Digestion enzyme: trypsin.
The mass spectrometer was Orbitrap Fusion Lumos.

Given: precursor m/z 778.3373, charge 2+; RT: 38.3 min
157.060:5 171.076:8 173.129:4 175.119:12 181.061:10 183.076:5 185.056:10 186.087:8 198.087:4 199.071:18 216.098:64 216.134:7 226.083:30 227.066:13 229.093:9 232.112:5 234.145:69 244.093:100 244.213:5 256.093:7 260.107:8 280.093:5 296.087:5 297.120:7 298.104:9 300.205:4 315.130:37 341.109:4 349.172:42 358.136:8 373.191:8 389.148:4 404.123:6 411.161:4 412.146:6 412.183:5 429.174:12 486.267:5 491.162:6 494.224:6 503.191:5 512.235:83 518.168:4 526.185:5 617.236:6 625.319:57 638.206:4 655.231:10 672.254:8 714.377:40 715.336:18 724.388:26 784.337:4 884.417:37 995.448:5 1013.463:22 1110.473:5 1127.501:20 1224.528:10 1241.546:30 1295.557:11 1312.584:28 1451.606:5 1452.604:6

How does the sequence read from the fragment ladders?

The 2+ precursor at m/z 778.3373 corresponds to a neutral mass of 1554.660 Da.

y ladder, starting at 19.018 for water plus a proton, read from the C-terminus:
y2 234.145: +215.127 = a gap consistent with K + S
y3 349.172: +115.027 = D
y4 512.235: +163.063 = Y
y5 625.319: +113.084 = L/I
y6 724.388: +99.069 = V
y7 884.417: +160.029 = C(+57.02)
y8 1013.463: +129.046 = E
y9 1127.501: +114.038 = N
y10 1241.546: +114.045 = N
y11 1312.584: +71.038 = A
From the last y ion up to MH+: 243.08 = a gap consistent with D + Q, or E + N, or G + W

b series, N-terminal residue first, counted from a proton (1.007):
b2 244.093: +243.086 = a gap consistent with D + Q, or E + N, or G + W
b3 315.130: +71.037 = A
b4 429.174: +114.044 = N
b6 672.254: +243.080 = a gap consistent with D + Q, or E + N

So far the sequence reads [gap 243.086]ANNEC[+57.0215]VLYD[gap 215.127], with masses in place of the unread parts. Read L as L or I.

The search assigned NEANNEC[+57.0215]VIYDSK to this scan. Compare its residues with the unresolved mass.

243.086 = NE (calculated 243.086)
215.127 = SK (calculated 215.127)
The whole peptide comes to 1554.662 Da, against 1554.660 measured.

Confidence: confident
Assignments: 234.145 is y2; 349.172 is y3; 512.235 is y4; 625.319 is y5; 724.388 is y6; 884.417 is y7; 1013.463 is y8; 1127.501 is y9; 1241.546 is y10; 1312.584 is y11; 244.093 is b2; 315.130 is b3; 429.174 is b4; 672.254 is b6; 216.134 is y2-H2O; 494.224 is y4-H2O; 995.448 is y8-H2O; 1110.473 is y9-NH3; 1224.528 is y10-NH3; 1295.557 is y11-NH3; 226.083 is b2-H2O; 227.066 is b2-NH3; 297.120 is b3-H2O; 298.104 is b3-NH3; 411.161 is b4-H2O; 412.146 is b4-NH3; 526.185 is b5-NH3; 655.231 is b6-NH3; 216.098 is a2; 186.087 is int. AN; 229.093 is int. NN; 232.112 is int. C[+57.0215]V-CO; 260.107 is int. C[+57.0215]V; 358.136 is int. NNE; 373.191 is int. C[+57.0215]VI; 389.148 is int. EC[+57.0215]V; 404.123 is int. NEC[+57.0215]; 503.191 is int. NEC[+57.0215]V; 518.168 is int. NNEC[+57.0215]